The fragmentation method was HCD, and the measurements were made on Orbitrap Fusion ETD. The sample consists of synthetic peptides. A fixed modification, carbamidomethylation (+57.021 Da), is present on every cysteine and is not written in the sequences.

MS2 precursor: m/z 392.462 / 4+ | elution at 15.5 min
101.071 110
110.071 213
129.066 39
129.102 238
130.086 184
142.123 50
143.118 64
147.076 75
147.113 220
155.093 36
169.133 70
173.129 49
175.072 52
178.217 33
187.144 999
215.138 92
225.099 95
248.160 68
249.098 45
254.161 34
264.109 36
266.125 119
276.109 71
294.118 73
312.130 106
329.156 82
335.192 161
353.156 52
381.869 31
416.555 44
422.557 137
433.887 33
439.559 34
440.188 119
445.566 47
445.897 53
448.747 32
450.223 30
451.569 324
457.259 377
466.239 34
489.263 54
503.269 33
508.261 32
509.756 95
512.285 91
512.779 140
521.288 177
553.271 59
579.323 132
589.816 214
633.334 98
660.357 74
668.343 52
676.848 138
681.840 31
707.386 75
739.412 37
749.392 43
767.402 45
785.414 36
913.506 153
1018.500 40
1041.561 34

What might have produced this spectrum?
1) TLSSHQPRPLDSTK (prob. 99%)

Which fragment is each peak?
{"y1+": 147.11, "y2+": 248.16, "y3+": 335.19, "y4+": 450.22, "y6+": 660.36, "y8+": 913.51, "y8++": 457.26, "y9+": 1041.56, "y9++": 521.29, "y10++": 589.82, "y11++": 633.33, "y11+++": 422.56, "y12++": 676.85, "y12+++": 451.57, "y13+++": 489.26, "b2+": 215.14, "y1-H2O+": 129.10, "y1-NH3+": 130.09, "y8-NH3++": 448.75, "y9-H2O++": 512.29, "y9-NH3++": 512.78, "y12-NH3++": 668.34, "a2+": 187.14, "int. SS-CO": 147.08, "int. SS": 175.07, "int. SH": 225.10, "int. PR": 254.16, "int. HQ": 266.13, "int. SSH-H2O": 294.12, "int. SSH": 312.13, "int. SHQ": 353.16, "int. SSHQ": 440.19, "int. PRPLD": 579.32, "Q immonium": 101.07, "H immonium": 110.07}

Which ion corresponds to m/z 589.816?
That's y10++ at m/z 589.816, in other words the last 10 residues (HQPRPLDSTK), charge 2+.

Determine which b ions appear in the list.
b2.

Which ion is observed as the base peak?
m/z 187.144, ion a2+, the first 2 residues (TL), charge 1+, minus CO.